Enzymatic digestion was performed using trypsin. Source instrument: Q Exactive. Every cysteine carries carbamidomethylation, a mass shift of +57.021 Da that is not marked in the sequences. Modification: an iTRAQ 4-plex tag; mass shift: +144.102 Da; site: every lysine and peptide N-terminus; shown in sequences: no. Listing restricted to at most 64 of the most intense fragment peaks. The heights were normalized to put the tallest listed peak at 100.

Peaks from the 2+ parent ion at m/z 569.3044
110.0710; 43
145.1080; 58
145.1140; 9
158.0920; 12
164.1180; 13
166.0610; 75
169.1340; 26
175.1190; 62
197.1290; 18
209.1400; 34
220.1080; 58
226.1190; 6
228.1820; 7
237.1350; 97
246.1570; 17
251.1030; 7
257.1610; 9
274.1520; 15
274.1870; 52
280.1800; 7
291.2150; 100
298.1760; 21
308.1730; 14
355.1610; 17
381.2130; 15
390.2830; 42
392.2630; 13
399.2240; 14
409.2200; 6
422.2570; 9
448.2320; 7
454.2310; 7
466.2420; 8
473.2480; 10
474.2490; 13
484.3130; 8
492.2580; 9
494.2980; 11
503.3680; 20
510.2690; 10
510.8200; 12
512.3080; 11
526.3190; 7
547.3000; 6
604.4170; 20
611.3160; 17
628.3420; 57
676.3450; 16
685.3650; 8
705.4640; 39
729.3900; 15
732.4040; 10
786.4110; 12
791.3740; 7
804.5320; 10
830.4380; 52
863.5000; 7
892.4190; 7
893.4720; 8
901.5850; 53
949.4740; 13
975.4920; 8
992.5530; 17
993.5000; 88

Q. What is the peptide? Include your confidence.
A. YTTPAGEVR (0.99)

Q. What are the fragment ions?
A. 145.1080 = cleaved tag, 158.0920 = y1-NH3, 175.1190 = y1, 226.1190 = int(PAG), 257.1610 = y2-NH3, 274.1870 = y2, 280.1800 = a1, 308.1730 = b1, 355.1610 = int(PAGE), 409.2200 = b2, 454.2310 = int(PAGEV), 492.2580 = b3-H2O, 510.2690 = b3, 611.3160 = y6-NH3, 628.3420 = y6, 729.3900 = y7, 830.4380 = y8

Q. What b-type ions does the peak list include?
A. b1, b2 and b3.